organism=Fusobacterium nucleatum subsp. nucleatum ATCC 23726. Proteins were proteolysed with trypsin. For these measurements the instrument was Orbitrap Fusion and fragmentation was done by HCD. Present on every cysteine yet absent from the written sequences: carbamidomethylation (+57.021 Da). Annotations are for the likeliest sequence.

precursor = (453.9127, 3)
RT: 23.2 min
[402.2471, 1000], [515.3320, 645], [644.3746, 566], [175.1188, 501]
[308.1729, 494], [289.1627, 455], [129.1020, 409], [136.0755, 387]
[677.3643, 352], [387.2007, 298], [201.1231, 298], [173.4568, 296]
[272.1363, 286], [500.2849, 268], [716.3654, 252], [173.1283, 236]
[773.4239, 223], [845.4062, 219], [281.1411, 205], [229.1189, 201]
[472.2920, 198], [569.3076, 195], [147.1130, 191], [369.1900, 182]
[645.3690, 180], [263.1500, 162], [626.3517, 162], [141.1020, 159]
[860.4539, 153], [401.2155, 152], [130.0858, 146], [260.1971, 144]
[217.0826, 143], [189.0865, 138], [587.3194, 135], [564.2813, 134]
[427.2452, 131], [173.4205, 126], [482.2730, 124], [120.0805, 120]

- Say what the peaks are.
  internal SI-CO: 173.13
y1: 175.12
internal SE-CO: 189.09
internal SI: 201.12
internal SE: 217.08
y2-NH3: 272.14
y2: 289.16
b5-H2O: 369.19
b5: 387.20
y3: 402.25
a6: 472.29
b6-H2O: 482.27
b6: 500.28
y4: 515.33
b7-H2O: 569.31
b7: 587.32
y5: 644.37
b8: 716.37
y6: 773.42
b9: 845.41
y7: 860.45

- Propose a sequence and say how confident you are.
  KGGGSISEEIINR
Estimated confidence: 99%
Close rivals: none found

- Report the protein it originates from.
  Putative phage tail component domain protein (HMPREF0397_1336, D5RDQ1), residues 206 to 218.

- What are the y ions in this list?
  y1, y2, y3, y4, y5, y6 and y7.

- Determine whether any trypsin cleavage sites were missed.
  1, after K1.